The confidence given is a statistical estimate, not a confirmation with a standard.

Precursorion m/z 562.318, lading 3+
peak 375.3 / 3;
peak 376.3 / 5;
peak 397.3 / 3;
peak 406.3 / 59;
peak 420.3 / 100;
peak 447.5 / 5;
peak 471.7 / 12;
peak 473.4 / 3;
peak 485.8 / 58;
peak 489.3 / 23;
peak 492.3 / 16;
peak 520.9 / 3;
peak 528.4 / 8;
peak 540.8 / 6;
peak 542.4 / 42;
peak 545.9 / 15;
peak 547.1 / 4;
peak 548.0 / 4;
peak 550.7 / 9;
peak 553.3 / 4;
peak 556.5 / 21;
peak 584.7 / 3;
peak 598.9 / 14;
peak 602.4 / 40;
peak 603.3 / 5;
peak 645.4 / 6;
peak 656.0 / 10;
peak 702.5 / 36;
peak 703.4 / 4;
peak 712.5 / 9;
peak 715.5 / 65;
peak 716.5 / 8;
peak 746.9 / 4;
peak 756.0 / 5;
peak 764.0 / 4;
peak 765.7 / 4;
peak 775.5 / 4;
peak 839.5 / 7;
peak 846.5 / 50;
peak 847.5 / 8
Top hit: (+229.16)-LSQSGHMLLNLSR
Probability: 99%
Alternatives: n/a
Mods: a TMT 6/10/11-plex tag on the N-terminus; Intensity explained: 77%; Bonds covered: 9 of 12; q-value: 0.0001; Observed mass: 1683.932 Da; Residues whose order the peaks leave open: L1-S4
Fragment matches: 375.3: y3, 420.3: b6++, 485.8: b7++, 489.3: y4, 492.3: y8++, 520.9: y9++, 542.4: b8++, 556.5: precursor-H2O+++, 598.9: b9++, 602.4: y5, 603.3: y5 13C, 645.4: b4, 656.0: b10++, 702.5: b5, 712.5: b11++, 715.5: y6, 716.5: y6 13C, 756.0: b12++, 839.5: b6, 846.5: y7, 847.5: y7 13C

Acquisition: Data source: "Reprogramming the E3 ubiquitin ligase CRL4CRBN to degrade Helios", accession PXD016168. The biological source of the sample is Homo sapiens. Recorded for this sample: run type: fraction series; strain: Jurkat; material: cells; health: T-cell acute lymphoblastic leukemia cell line; time: 4 hours; tmt channels: vehicle (DMSO) x3, ALV1 1 µM, ALV2 1 µM; fraction: 21. The digestion used trypsin. The spectra come from Orbitrap Fusion Lumos, and fragmentation was by CID. Fragment masses are of low resolution, good to about 0.5 m/z.